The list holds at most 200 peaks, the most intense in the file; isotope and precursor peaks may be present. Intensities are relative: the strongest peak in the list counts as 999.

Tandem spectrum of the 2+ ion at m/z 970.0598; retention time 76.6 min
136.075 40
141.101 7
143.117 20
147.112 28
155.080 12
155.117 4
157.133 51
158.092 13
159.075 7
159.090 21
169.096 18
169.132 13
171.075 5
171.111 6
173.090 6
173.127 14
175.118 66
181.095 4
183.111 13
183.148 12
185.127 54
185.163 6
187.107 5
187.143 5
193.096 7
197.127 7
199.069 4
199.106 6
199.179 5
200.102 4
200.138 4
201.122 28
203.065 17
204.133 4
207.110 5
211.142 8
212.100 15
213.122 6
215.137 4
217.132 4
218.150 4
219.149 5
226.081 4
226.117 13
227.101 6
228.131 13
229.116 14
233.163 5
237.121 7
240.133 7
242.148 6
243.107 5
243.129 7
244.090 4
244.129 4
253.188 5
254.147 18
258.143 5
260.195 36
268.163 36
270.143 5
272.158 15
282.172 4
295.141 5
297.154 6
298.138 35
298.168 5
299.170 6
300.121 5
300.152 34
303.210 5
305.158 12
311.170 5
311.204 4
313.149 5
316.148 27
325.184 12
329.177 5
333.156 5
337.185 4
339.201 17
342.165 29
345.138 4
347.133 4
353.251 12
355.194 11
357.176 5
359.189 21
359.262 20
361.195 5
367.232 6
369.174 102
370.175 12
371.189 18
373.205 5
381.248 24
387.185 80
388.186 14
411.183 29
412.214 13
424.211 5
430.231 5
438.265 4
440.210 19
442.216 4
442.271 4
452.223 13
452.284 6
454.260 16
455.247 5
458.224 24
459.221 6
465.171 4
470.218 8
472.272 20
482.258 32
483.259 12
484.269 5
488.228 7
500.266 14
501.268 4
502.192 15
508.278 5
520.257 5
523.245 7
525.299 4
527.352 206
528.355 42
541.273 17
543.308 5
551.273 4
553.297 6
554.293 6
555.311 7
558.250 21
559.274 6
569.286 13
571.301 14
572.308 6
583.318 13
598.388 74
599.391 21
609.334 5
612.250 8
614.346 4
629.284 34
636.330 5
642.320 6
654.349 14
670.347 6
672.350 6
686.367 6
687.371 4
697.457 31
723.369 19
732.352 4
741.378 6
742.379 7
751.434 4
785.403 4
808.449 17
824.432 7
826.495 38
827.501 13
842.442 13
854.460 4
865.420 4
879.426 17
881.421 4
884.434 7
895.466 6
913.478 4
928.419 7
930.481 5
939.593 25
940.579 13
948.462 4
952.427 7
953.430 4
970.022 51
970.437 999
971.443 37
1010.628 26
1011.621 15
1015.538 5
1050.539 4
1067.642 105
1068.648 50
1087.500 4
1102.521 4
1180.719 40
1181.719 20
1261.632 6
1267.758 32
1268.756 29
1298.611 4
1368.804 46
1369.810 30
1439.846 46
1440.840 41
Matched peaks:
147.11,y1 +K
260.20,y2 +L
359.26,y3 +V
527.35,y5 +PA
598.39,y6 +A
697.46,y7 +V
826.50,y8 +E
939.59,y9 +L
1010.63,y10 +A
1067.64,y11 +G
1180.72,y12 +L
1267.76,y13 +S
1368.80,y14 +T
1439.85,y15 +A
185.13,b2 +AI
300.15,b3 +D
387.19,b4 +S
500.27,b5 +I
571.30,b6 +A
672.35,b7 +T
369.17,b4-H2O
482.26,b5-H2O
553.30,b6-H2O
654.35,b7-H2O
741.38,b8-H2O
854.46,b9-H2O
157.13,a2
272.16,a3
359.19,a4
472.27,a5
543.31,a6
141.10,internal AP-CO
143.12,internal LG-CO
155.08,internal AT-H2O
169.10,internal AP
171.11,internal LG
173.09,internal AT
173.13,internal SI-CO
183.11,internal SI-H2O
201.12,internal SI
203.07,internal DS
229.12,internal ID
240.13,internal APA
242.15,internal LGA
258.14,internal SLG
268.16,internal VAP
298.14,internal IDS-H2O
316.15,internal IDS
329.18,internal SLGA
339.20,internal VAPA
371.19,internal GALE
373.21,internal SIAT
381.25,internal PAVL
370.18,b4-H2O M+1
388.19,b4 M+1
483.26,b5-H2O M+1
501.27,b5 M+1
528.36,y5 M+1
572.31,b6 M+1
599.39,y6 M+1
827.50,y8 M+1
1068.65,y11 M+1
1181.72,y12 M+1
1268.76,y13 M+1
1369.81,y14 M+1
1440.84,y15 M+1
Candidate sequences:
1. AIDSIATSLGALEVAPAVLK	confident
Chemical formula: C87H151N21O28; Error: +0.7 ppm; Matched intensity: 46%; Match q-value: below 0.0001; Protein: L-serine ammonia-lyase (PTTT1_LOCUS17573, A0A8J9SK00); Position in protein: 231-250; Species: Phaeodactylum tricornutum; Observed mass: 1938.105 Da; Stretches of unproven order: A1-I2, P16-A17

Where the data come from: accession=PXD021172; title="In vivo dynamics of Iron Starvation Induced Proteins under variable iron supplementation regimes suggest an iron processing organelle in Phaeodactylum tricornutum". The sample was taken from Phaeodactylum tricornutum. Sample details: material: cells. The peptides result from digestion with trypsin. Data were collected on Q Exactive Plus.